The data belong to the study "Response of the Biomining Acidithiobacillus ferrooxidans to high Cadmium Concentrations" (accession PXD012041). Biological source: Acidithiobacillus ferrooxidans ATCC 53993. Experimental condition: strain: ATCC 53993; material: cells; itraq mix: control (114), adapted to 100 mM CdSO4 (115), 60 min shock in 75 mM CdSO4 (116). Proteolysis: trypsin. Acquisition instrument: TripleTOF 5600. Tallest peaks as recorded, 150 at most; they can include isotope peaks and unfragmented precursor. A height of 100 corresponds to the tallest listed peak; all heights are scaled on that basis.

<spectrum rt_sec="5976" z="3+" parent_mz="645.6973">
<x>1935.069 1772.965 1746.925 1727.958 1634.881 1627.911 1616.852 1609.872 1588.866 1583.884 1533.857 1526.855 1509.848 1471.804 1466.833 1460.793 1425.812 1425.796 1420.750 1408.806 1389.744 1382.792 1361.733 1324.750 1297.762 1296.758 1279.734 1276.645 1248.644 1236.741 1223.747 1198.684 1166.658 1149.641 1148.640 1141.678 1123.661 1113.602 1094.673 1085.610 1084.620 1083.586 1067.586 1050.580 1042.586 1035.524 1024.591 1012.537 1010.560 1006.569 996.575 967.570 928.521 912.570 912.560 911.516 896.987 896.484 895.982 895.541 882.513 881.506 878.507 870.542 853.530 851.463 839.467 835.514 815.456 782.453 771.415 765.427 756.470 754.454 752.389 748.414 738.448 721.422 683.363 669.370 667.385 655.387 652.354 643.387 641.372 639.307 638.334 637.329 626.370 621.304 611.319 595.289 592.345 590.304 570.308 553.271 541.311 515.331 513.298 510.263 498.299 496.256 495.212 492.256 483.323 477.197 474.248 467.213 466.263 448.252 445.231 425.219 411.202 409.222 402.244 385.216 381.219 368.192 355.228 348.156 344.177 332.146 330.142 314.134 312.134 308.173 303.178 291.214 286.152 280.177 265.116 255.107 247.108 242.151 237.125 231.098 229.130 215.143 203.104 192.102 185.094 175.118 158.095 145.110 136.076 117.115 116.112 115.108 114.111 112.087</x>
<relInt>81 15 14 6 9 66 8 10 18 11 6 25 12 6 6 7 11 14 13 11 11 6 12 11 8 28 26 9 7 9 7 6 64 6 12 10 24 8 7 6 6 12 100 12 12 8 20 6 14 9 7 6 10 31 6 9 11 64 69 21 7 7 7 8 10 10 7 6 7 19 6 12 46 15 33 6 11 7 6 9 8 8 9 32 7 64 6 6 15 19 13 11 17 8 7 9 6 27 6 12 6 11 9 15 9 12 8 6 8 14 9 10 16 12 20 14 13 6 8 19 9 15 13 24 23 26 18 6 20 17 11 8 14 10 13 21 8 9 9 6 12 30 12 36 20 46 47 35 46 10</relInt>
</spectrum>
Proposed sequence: [iTRAQ4plex]-YTTEIVGDRLQLVGAR
Reliability: high, 99%
Other possibilities: none in contention
Mods: an iTRAQ 4-plex tag on the N-terminus
Formula: C82[13C]3H143N24[15N]O26
Calculated monoisotopic mass: 1934.0707 Da
Precursor error: -0.3 ppm
Explained intensity: 56%
Cleavages seen: 13 of 15
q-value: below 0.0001
Residues whose order the peaks leave open: G7-D8, G14-A15
Fragment assignments: 112.09 = immonium R-NH3, 114.11 = tag reporter, 115.11 = tag reporter, 116.11 = tag reporter, 117.12 = tag reporter, 136.08 = immonium Y, 145.11 = whole tag, 158.10 = y(1)-NH3, 175.12 = y(1), 229.13 = y(2)-NH3, 231.10 = int(TE), 242.15 = int(LQ), 280.18 = a(1), 286.15 = y(3)-NH3, 303.18 = y(3), 308.17 = b(1), 314.13 = int(TTE-H2O), 332.15 = int(TTE), 381.22 = a(2), 385.22 = y(4)-NH3, 402.24 = y(4), 409.22 = b(2), 445.23 = int(TTEI), 492.26 = b(3)-H2O, 498.30 = y(5)-NH3, 510.26 = b(3), 515.33 = y(5), 590.30 = b(9)++, 592.35 = y(11)++, 621.30 = b(4)-H2O, 626.37 = y(6)-NH3, 639.31 = b(4), 643.39 = y(6), 752.39 = b(5), 756.47 = y(7), 851.46 = b(6), 895.54 = y(8)-NH3, 912.57 = y(8), 1010.56 = y(9)-NH3, 1067.59 = y(10)-NH3, 1084.62 = y(10), 1166.66 = y(11)-NH3, 1279.73 = y(12)-NH3, 1296.76 = y(12), 1297.76 = y(12) M+1, 1408.81 = y(13)-NH3, 1420.75 = b(11), 1425.81 = y(13), 1509.85 = y(14)-NH3, 1526.86 = y(14), 1533.86 = b(12), 1609.87 = y(15)-H2O, 1627.91 = y(15), 1935.07 = prec